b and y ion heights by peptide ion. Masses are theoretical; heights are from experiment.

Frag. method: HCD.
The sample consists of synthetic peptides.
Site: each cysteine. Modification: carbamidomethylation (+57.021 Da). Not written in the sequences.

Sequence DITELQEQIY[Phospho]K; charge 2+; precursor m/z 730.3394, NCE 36
147.113 2000 = y1
229.118 5200 = b2
330.166 1700 = b3
390.142 10000 = y2
459.209 1200 = b4
503.227 4500 = y3
631.285 1400 = y4
760.328 2800 = y5
888.386 800 = y6
1001.470 3401 = y7
1130.513 900 = y8
1231.561 1500 = y9

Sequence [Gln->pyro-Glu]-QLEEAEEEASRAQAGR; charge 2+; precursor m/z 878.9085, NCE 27
175.119 4099 = y1
354.166 1899 = b3
408.725 5298 = y8++
473.247 4900 = y9++
483.209 3999 = b4
537.768 7500 = y10++
554.246 3701 = b5
602.289 1200 = y11++
637.808 10000 = y12++
683.288 2700 = b6
702.329 7500 = y13++
745.406 1600 = y7
812.331 1500 = b7
816.443 1700 = y8
1582.698 2300 = b15

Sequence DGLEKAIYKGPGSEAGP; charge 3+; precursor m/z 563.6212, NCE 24
116.071 9102 = y1
173.092 8398 = y2
244.129 1100 = y3
286.140 600 = b3
415.182 700 = b4
538.293 100 = b10++
543.277 300 = b5
614.314 800 = b6
615.330 300 = b12++
637.841 100 = y13++
658.846 400 = b13++
671.299 300 = y8
702.362 600 = y14++
723.367 5298 = b14++
727.398 2500 = b7
758.886 7300 = b15++
787.396 10000 = b16++
799.394 100 = y9
890.462 1700 = b8
1018.557 100 = b9
1075.578 100 = b10